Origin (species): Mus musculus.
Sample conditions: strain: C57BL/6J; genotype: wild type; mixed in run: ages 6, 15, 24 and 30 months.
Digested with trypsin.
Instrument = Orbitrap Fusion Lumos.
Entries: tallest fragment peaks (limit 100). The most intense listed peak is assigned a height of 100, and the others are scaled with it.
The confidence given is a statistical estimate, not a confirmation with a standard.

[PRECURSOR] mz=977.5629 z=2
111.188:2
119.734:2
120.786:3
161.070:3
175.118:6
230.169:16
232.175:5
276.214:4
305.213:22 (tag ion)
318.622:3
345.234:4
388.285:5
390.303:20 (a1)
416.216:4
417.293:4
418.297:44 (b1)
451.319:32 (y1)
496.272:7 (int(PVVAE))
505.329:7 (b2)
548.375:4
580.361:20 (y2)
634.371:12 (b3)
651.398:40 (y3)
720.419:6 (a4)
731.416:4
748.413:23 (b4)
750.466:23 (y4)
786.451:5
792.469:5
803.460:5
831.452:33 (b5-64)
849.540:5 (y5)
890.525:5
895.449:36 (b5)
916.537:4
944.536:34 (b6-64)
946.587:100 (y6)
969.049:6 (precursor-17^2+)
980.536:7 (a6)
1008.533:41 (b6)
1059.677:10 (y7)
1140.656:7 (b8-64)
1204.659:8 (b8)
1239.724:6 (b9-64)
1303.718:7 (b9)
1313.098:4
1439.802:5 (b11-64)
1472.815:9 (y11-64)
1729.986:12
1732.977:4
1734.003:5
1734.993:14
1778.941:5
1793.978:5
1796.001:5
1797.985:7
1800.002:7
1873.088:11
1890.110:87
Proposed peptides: {"(+304.21)-ISENM(+15.99)IPVVAEK(+304.21)": "99%"}
PTMs: a TMTpro tag on the N-terminus, oxidation on M5 and a TMTpro tag on K12; Molecular formula: C74[13C]14H150N16[15N]4O26S; Stretches of unproven order: none